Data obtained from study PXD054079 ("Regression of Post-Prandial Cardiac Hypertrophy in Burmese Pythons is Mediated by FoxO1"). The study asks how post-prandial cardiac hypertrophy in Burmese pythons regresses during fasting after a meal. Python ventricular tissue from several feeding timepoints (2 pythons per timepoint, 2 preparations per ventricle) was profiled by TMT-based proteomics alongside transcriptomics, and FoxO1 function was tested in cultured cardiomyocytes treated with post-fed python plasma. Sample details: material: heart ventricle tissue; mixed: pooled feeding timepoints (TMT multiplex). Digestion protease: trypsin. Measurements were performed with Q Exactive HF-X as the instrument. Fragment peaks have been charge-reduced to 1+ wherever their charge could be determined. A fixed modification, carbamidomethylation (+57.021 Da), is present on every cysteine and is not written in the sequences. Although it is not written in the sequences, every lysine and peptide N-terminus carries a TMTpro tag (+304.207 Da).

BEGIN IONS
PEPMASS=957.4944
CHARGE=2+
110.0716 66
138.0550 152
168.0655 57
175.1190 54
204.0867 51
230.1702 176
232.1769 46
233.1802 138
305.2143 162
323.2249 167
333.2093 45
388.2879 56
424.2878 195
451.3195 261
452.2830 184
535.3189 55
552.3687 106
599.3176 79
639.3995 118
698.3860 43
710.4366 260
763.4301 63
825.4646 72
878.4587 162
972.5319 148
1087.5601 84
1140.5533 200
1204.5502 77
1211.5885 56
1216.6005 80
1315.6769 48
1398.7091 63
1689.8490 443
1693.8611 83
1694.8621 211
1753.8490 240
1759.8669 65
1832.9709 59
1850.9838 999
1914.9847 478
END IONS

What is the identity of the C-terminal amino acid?
K, lysine.

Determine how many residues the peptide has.
Length: 11 residues.

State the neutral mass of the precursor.
It is 1912.974 Da, since (m/z − 1.00728) × 2 gives that value.

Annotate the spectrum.
y1 +K 451.32
y2 +T 552.37
y3 +S 639.40
y4 +A 710.44
y5 +D 825.46
y6 +F 972.53
y7 +D 1087.56
y8 +E 1216.60
y9 +V 1315.68
b1 +F 452.28
b2 +M(ox) 599.32
b3 +V 698.39
b7 1204.55
y10-CH4SO 1398.71
b2-CH4SO 535.32
b4-CH4SO 763.43
b5-CH4SO 878.46
b7-CH4SO 1140.55
b8-CH4SO 1211.59
a1 424.29
whole tag 305.21

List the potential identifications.
FM(ox)VEDFDASTK (0.99)

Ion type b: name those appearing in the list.
b1, b2, b3 and b7.

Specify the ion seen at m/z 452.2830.
Peak at m/z 452.2830, assigned b1: the first residue (F), charge 1+.

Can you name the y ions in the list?
y1, y2, y3, y4, y5, y6, y7, y8 and y9.

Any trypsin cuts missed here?
Missed cleavages: none.